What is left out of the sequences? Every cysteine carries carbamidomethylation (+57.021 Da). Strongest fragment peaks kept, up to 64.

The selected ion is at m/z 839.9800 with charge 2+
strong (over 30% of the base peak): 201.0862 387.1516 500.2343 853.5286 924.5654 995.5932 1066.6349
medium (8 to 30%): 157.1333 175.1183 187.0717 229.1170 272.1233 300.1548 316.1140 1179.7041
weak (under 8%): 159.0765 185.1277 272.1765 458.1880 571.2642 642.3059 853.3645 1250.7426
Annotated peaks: 175.1183 (y1); 853.5286 (y8); 924.5654 (y9); 995.5932 (y10); 1066.6349 (y11); 1179.7041 (y12); 1250.7426 (y13); 229.1170 (b2); 300.1548 (b3); 500.2343 (b5); 157.1333 (internal-AI-CO); 159.0765 (internal-DA-CO); 185.1277 (internal-AI); 187.0717 (internal-DA); 201.0862 (internal-AE); 272.1233 (internal-AEA); 316.1140 (internal-DAE); 387.1516 (internal-DAEA)
Matches:
1. IDAEAIAAAPALQVVAR 99%
PTMs: none
Chemical formula: C74H127N21O23
Precursor mass error: +2.4 ppm
Bond coverage: 9 of 16
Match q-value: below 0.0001
Observed mass: 1677.945 Da

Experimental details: The sample was prepared from Microbacterium sp. LEw-1055. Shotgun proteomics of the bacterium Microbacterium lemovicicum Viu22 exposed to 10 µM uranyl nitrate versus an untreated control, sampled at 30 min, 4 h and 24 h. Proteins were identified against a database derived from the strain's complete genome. Conditions of this sample: strain: Viu22. The proteins had been digested by trypsin. Acquisition instrument: Q Exactive HF.